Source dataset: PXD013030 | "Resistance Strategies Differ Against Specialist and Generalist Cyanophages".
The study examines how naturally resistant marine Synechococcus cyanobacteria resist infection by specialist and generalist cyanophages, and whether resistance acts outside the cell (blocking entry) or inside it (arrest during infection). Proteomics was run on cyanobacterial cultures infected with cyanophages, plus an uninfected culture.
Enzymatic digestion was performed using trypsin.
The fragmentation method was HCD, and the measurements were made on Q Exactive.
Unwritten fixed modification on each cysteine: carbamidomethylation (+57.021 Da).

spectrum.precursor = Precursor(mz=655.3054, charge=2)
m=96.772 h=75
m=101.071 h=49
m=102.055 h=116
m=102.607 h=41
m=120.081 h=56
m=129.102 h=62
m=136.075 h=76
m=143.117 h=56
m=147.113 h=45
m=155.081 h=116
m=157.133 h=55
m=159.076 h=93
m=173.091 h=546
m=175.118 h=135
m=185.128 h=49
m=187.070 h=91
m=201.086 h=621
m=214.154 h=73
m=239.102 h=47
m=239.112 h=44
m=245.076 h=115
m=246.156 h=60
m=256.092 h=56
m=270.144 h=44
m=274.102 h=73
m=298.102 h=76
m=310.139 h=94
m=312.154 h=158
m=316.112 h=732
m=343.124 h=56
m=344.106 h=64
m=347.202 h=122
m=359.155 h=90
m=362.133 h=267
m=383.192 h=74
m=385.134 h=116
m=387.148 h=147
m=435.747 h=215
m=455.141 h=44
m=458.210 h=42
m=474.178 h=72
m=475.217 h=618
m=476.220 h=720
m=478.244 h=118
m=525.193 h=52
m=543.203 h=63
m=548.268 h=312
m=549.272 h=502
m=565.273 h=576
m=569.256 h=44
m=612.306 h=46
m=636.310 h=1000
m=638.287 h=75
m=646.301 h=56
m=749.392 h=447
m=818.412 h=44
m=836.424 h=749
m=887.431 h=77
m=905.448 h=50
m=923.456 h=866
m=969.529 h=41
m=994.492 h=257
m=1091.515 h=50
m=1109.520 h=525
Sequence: AEDASSLASMTAR
Posterior probability: 99%
Modified residues: none | Elemental formula: C51H88N16O22S | Calculated mass: 1308.5980 Da | Error: -1.3 ppm | Share of listed intensity explained: 65% | Cleavages seen: 11 of 12 | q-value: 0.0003 | Observed mass: 1308.596 Da
What each peak is: y6 = 636.310, y9 = 923.456, y8 = 836.424, b3 = 316.112, b2 = 201.086, y5 = 565.273, a2 = 173.091, y11 = 1109.520, y7 = 749.392, y10 = 994.492, b4 = 387.148, y1 = 175.118, y3 = 347.202, y4 = 478.244, immonium E = 102.055, internal ED = 245.076, internal AS = 159.076, internal DA = 187.070, a4 = 359.155, b3-18 = 298.102, internal DAS = 274.102, b5 = 474.178, b6-18 = 543.203, y2 = 246.156, internal DAS-18 = 256.092, parent-18(2+) = 646.301, internal LA-28 = 157.133, y9-18 = 905.448, y11-18 = 1091.515, internal LA = 185.128, y8-18 = 818.412